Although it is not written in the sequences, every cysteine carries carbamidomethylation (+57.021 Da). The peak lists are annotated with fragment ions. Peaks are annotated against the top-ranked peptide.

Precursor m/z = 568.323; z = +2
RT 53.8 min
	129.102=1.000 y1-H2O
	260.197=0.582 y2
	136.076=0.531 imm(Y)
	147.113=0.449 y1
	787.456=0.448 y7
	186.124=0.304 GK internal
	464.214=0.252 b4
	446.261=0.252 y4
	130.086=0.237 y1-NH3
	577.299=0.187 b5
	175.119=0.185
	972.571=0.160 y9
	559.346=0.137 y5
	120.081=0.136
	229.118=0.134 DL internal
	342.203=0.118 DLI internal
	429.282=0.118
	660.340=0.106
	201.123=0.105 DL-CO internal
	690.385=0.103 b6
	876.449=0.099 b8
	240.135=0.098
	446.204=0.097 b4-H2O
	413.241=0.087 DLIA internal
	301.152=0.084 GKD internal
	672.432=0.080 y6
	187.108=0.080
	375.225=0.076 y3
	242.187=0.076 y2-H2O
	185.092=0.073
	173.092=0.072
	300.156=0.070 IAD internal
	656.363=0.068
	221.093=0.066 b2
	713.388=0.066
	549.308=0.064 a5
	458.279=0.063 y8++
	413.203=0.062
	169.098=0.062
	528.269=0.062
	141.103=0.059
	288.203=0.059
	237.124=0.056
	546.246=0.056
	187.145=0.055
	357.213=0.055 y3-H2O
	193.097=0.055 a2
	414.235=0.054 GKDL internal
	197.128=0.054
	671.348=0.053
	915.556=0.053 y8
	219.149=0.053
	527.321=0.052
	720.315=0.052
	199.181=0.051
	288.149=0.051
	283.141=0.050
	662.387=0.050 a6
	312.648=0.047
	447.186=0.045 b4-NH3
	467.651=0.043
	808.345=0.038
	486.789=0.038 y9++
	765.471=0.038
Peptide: YGKDLIADLK (0.99)
Intensity explained: 75%
Protein match: Annexin A6 (ANXA6, P08133)
Protein positions: 66-75
Taxon: Homo sapiens

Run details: Biological source: Homo sapiens. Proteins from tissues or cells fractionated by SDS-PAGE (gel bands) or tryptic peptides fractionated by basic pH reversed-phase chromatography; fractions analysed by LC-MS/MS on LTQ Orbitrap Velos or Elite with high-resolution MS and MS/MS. Sample details: clinical group: histologically normal; time: fetal; material: ovary; extract: basic reversed-phase peptide fractionation; method: basic reversed-phase fractionation, LTQ Orbitrap Elite; fraction: 24. Fragmented by HCD.